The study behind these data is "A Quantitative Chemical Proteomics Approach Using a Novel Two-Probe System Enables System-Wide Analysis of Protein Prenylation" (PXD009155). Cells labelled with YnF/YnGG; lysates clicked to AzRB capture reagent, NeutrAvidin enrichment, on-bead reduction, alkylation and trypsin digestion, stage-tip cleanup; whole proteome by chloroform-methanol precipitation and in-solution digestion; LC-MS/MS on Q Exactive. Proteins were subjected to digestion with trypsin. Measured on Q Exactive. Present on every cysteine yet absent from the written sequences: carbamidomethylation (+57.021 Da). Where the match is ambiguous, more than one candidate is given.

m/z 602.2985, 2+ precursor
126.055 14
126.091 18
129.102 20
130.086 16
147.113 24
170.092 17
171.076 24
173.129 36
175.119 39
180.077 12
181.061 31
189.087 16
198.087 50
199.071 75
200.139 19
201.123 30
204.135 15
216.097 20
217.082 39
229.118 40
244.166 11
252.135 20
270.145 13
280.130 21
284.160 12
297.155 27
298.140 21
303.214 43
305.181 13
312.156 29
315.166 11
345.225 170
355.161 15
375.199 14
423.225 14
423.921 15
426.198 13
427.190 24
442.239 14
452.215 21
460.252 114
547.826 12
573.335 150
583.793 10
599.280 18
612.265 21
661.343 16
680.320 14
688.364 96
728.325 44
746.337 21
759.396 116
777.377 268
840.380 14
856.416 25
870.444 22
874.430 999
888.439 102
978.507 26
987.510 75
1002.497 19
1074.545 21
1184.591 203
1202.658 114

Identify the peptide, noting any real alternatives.
ESLPPEQFEK
How sure: very high, 99%
Runners-up: none

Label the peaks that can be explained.
y1-H2O at 129.102; y1-NH3 at 130.086; y1 at 147.113; int(SL-CO) at 173.129; a2 at 189.087; b2-H2O at 199.071; int(SL) at 201.123; b2 at 217.082; b3-H2O at 312.156; int(PEQ) at 355.161; y3 at 423.225; int(PPEQ) at 452.215; int(PPEQF) at 599.280; y5 at 680.320; int(PPEQFE) at 728.325; y6 at 777.377; y7-H2O at 856.416; y7 at 874.430; y8 at 987.510; y9 at 1074.545